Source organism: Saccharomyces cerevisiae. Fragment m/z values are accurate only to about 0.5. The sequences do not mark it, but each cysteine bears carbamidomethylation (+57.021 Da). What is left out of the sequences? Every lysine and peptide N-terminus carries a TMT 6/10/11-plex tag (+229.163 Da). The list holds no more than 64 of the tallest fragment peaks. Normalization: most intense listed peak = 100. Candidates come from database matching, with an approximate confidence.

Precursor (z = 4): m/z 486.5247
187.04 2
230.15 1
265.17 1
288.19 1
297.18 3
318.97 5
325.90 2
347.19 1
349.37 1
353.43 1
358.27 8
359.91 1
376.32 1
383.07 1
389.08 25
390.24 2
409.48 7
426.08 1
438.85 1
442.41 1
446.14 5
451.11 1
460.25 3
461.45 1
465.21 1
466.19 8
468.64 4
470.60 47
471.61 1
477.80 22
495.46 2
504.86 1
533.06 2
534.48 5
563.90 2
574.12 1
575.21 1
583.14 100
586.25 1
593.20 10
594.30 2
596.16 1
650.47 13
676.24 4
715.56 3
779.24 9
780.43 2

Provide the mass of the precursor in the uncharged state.
A neutral mass of 1942.070 Da follows from (m/z − 1.00728) × 4.

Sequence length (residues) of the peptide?
Residues: 13.

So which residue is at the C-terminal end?
R (arginine).

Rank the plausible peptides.
SEM(+15.99)GEPIHKIATR, secure

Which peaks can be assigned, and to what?
318.97	y6^3+
389.08	y8^3+
446.14	b2
460.25	y4
461.45	y4 13C
477.80	y6^2+
534.48	y7^2+
583.14	y8^2+
593.20	b3
594.30	b3 13C
779.24	b5
780.43	b5 13C